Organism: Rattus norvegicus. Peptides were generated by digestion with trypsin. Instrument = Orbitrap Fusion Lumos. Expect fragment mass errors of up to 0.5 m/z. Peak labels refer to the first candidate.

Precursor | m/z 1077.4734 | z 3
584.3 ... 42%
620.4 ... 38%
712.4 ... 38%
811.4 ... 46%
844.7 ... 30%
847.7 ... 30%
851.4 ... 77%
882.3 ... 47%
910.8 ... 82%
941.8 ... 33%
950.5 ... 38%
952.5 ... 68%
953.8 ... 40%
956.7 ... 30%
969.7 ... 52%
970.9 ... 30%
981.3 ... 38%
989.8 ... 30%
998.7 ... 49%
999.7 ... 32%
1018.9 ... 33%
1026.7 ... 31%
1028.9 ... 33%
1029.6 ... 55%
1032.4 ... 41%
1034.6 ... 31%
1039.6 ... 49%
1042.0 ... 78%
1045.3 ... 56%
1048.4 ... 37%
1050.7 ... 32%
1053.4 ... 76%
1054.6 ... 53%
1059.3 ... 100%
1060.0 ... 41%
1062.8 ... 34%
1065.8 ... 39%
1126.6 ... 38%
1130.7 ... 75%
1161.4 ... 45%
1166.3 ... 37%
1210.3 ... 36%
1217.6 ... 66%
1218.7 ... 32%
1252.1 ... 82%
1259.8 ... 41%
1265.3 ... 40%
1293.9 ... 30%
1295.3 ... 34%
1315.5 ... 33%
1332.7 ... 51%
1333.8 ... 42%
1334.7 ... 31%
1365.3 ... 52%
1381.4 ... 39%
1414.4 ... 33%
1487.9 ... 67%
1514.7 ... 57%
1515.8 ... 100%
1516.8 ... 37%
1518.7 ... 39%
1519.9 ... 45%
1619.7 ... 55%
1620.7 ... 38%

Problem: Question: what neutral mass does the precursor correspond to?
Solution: 3229.398 Da, i.e. (m/z − 1.00728) × 3.

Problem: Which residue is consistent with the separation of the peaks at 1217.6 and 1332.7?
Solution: The spacing of 115.1 matches aspartate (D), whose residue mass is 115.0.

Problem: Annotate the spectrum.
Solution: y4 (584.3), y5 +Q (712.4), y6 +V (811.4), y9 +EYN (1217.6), y10 +D (1332.7), y11 +W (1518.7), y12 +T (1619.7), y19^2+ (1161.4), y23^2+ (1414.4), y24^2+ +F (1487.9), b10^2+ (620.4), b15-H2O^2+ (847.7), y10 iso1 (1333.8), y12 iso1 (1620.7)

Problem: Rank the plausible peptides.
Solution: QQFVEYDKNSDGTVTWDEYNVQMYDR
Probability correct: 99%
Other candidates: none

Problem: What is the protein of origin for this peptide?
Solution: Reticulocalbin-2 (Rcn2, Q62703), residues 107 to 132.

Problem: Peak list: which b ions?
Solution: b10.

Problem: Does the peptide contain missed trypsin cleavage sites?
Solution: The peptide has 1, after K8.

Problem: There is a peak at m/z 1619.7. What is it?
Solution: m/z: 1619.7 | Ion: y12 | Description: the last 12 residues (TWDEYNVQMYDR), charge 1+